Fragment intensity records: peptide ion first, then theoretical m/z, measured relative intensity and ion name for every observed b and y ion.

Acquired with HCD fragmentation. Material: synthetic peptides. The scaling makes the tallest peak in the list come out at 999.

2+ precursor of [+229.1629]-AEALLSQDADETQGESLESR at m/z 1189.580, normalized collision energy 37
175.1190 160 y1
262.1510 410 y2
301.2073 310 b1
391.1936 60 y3
430.2499 719 b2
501.2870 919 b3
504.2776 60 y4
591.3097 280 y5
614.3711 999 b4
720.3522 30 y6
727.4551 529 b5
777.3737 140 y7
814.4872 150 b6
905.4323 50 y8
942.5458 60 b7
1006.4800 140 y9
1057.5728 210 b8
1128.6099 50 b9
1135.5226 310 y10
1243.6367 120 b10
1250.5496 40 y11
1321.5867 230 y12
1372.6793 30 b11
1436.6135 50 y13
1473.7271 10 b12
1564.6721 20 y14
1651.7042 70 y15
1764.7882 20 y16

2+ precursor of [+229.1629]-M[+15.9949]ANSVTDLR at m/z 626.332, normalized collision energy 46
175.1190 370 y1
288.2030 999 y2
377.2056 20 b1
403.2299 30 y3
504.2776 10 y4
562.2856 10 b3
603.3461 20 y5
649.3177 20 b4
690.3781 10 y6
804.4210 20 y7
875.4581 70 y8

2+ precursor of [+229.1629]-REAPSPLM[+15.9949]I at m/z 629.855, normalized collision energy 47
132.1019 137 y1
279.1373 337 y2
342.2055 487 b4 2+
385.7216 887 b5 2+
386.2713 487 b1
392.2214 25 y3
434.2479 999 b6 2+
489.2741 25 y4
490.7899 475 b7 2+
515.3139 350 b2
586.3510 450 b3
683.4038 112 b4
770.4358 512 b5
867.4886 87 b6
980.5726 75 b7